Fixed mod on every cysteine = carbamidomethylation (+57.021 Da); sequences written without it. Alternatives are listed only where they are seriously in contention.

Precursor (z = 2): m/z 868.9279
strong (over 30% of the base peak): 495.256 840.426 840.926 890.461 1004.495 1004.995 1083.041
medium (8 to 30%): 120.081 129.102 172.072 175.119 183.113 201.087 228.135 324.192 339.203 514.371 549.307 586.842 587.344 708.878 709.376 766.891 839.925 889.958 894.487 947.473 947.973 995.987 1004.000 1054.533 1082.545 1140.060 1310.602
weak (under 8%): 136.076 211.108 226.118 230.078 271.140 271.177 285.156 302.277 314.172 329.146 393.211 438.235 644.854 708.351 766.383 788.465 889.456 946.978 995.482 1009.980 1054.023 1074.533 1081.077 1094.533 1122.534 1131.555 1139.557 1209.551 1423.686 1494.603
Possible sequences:
#1 EALLTDSDALWAEFR	0.90
Elemental formula: C78H117N19O26
Cleavages seen: 7 of 14
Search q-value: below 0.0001
Annotation: Imm-F at 120.081 | y1 at 175.119 | b2 at 201.087 | b3 at 314.172 | y5 at 708.351 | y9 at 1094.533 | y10 at 1209.551 | y11 at 1310.602 | y12 at 1423.686

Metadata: Source species: Ectocarpus siliculosus. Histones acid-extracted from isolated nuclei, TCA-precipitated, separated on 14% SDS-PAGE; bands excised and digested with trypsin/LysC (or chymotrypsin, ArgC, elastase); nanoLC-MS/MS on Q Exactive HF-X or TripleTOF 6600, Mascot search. The sample: strain: Ec32; material: histones from isolated nuclei; extract: acid-extracted histones, SDS-PAGE gel band, protease digest. Protein cleavage by trypsin. The spectra come from Q Exactive HF-X, and fragmentation was by HCD.